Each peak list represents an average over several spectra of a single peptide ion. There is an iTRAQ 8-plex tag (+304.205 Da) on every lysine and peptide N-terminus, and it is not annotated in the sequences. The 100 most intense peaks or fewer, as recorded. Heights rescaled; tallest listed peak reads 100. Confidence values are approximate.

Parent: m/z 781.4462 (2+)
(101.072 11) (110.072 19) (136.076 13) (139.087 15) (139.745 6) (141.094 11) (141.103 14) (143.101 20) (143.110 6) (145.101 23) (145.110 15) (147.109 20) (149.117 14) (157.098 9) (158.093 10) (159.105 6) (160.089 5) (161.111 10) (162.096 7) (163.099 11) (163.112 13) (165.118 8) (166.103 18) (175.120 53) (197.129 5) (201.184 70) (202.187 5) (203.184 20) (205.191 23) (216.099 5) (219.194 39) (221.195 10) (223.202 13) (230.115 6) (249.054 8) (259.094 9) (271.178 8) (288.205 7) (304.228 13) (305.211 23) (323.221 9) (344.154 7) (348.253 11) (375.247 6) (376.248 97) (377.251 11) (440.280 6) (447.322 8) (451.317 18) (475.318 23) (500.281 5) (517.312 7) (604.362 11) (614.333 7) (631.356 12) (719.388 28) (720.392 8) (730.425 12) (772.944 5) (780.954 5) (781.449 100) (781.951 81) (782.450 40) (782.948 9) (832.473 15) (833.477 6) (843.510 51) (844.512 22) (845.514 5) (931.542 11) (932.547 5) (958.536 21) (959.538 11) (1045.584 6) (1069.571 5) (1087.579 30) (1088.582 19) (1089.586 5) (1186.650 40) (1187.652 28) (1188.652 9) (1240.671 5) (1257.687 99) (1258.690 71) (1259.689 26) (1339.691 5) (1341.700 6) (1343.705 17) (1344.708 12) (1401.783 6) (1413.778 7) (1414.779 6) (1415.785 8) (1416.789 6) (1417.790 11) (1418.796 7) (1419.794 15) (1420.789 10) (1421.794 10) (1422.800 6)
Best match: AVEDLVNTQIR (confidence 0.99)
Modified residues: only the fixed ones
Chemical formula: C60[13C]7H116N19[15N]O22
Explained intensity: 51%
Protein match: Alanine--tRNA ligase (alaS, P00957)
Species: Escherichia coli
Fragment matches:
- imm(Q), 101.072
- y1-NH3+, 158.093
- y1+, 175.120
- internal-NT, 216.099
- internal-TQ, 230.115
- y2-NH3+, 271.178
- y2+, 288.205
- whole tag, 305.211
- internal-NTQ, 344.154
- a1+, 348.253
- b1+, 376.248
- b1+ iso1, 377.251
- a2+, 447.322
- b2+, 475.318
- y4-NH3+, 500.281
- y4+, 517.312
- b3+, 604.362
- y5-NH3+, 614.333
- y5+, 631.356
- b4+, 719.388
- b4+ iso1, 720.392
- y6+, 730.425
- parent-NH3++, 772.944
- parent++, 781.449
- parent++ iso1, 781.951
- parent++ iso2, 782.450
- parent++ iso3, 782.948
- b5+, 832.473
- b5+ iso1, 833.477
- y7+, 843.510
- y7+ iso1, 844.512
- y7+ iso2, 845.514
- b6+, 931.542
- b6+ iso1, 932.547
- y8+, 958.536
- y8+ iso1, 959.538
- b7+, 1045.584
- y9-H2O+, 1069.571
- y9+, 1087.579
- y9+ iso1, 1088.582
- y9+ iso2, 1089.586
- y10+, 1186.650
- y10+ iso1, 1187.652
- y10+ iso2, 1188.652

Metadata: Species: Escherichia coli. Fragment ions were generated by HCD.